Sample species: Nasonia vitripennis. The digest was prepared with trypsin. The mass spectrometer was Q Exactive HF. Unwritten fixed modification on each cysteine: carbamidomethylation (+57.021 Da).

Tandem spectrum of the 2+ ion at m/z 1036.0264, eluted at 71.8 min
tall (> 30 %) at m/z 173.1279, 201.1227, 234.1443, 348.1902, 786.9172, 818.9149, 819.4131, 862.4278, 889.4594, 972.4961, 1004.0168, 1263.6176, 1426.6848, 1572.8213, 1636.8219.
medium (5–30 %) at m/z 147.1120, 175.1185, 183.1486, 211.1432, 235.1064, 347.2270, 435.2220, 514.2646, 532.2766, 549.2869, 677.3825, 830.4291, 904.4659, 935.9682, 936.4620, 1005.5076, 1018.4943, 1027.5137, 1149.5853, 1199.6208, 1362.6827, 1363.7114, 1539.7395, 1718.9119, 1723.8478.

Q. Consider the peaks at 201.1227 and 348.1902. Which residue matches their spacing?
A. A gap of 147.0675 fits phenylalanine (F), residue mass 147.0684.

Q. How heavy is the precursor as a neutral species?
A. 2070.038 Da, which is the difference m/z − 1.00728 multiplied by 2.

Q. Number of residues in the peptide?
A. It has 18 residues.

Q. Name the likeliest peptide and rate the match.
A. SIFSPIYNIM[+15.9949]PDKSDLSK - 99%

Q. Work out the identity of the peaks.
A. y1 147.11, a2 173.13, PI-28 internal 183.15, b2 201.12, PI internal 211.14, y2 234.14, FS internal 235.11, y3 347.23, b3 348.19, b4 435.22, b5-18 514.26, b5 532.28, y5 549.29, y6 677.38, y14-64^2+ 786.92, y14^2+ 818.91, y14^2+ 13C 819.41, y15-64^2+ 830.43, y15^2+ 862.43, y8 889.46, b8-18 904.47, y16^2+ 935.97, y16^2+ 13C 936.46, y9-64 972.50, parent-64^2+ 1004.02, y9-18 1018.49, parent-17^2+ 1027.51, y10 1149.59, y11-64 1199.62, y11 1263.62, y12-64 1362.68, y12 1426.68, y14-64 1572.82, y14 1636.82, y15 1723.85

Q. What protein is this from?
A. Uncharacterized protein (A0A7M7Q3P4), residues 1056 to 1073.

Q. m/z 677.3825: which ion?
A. The ion observed at m/z 677.3825 is y6. It represents the last 6 residues (KSDLSK), charge 1+.

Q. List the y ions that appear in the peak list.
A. y1, y2, y3, y5, y6, y8, y10, y11, y12, y14, y15 and y16.